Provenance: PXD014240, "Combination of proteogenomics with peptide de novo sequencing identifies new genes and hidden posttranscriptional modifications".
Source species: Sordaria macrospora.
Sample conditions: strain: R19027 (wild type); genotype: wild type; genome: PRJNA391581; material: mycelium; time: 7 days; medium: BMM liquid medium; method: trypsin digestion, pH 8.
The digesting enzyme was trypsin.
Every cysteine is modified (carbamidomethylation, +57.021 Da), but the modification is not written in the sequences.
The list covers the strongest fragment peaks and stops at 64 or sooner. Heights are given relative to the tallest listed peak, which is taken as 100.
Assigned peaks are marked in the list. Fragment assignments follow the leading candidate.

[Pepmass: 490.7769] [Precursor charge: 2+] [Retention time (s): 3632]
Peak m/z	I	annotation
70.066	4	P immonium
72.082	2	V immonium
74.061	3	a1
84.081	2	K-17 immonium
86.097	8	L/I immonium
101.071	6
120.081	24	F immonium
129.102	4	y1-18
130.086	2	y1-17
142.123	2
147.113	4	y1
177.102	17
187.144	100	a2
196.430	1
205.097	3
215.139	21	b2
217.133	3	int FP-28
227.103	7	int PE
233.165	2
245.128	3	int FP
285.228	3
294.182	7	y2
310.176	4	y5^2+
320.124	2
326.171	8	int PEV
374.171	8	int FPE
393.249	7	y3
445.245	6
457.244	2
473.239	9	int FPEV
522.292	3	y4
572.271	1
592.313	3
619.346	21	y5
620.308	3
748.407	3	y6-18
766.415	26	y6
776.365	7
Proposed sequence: TIFPEVFK
Certainty: 99%
Modified residues: none
Molecular formula: C49H73N9O12
Precursor error: +1.4 ppm
Backbone bonds with an ion: 6 of 7
From protein: Pyrimidine 5'-nucleotidase (SMACR_01726, A0A8S9A1U0)
Protein's organism: Sordaria macrospora